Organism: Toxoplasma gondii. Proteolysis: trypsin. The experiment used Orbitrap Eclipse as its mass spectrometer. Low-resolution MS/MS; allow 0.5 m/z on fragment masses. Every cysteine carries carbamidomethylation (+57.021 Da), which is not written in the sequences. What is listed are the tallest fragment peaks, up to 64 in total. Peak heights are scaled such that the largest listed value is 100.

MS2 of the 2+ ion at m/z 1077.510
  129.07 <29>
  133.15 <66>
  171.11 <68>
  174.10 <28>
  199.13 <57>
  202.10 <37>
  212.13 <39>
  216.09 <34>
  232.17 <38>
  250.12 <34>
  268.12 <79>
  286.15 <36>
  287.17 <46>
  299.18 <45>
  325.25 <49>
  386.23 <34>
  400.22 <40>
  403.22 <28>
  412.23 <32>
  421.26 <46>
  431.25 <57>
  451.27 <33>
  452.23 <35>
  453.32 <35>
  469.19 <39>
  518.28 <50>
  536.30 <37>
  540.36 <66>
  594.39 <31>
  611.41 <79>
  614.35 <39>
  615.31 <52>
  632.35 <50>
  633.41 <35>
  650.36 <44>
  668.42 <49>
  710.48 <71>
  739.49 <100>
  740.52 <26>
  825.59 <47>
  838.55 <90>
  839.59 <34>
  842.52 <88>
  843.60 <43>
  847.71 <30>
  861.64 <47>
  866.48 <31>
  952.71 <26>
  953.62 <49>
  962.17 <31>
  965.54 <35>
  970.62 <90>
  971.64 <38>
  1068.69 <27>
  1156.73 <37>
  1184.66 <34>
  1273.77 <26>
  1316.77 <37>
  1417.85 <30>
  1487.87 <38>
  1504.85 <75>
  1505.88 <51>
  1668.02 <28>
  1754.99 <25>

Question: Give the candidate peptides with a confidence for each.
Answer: NSPTSYSTCSVKPNLSQAVN
Confidence: 99%

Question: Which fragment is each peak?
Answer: y1 at 133.15, a2 at 174.10, b2 at 202.10, y2 at 232.17, b3 at 299.18, b4 at 400.22, y4 at 431.25, b5-H2O at 469.19, y5 at 518.28, b6-H2O at 632.35, b6 at 650.36, b8 at 838.55, b8 isotope at 839.59, y8 at 842.52, y8 isotope at 843.60, y9-H2O at 952.71, b18 2+ at 962.17, y9 at 970.62, y9 isotope at 971.64, parent-H2O 2+ at 1068.69, y11 at 1156.73, b11 at 1184.66, y12 at 1316.77, y13 at 1417.85, y14 at 1504.85, y14 isotope at 1505.88, y15 at 1668.02, y16 at 1754.99

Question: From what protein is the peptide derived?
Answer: Alveolin domain containing intermediate filament IMC9 (ALV6, S8EUK4), residues 707 to 726.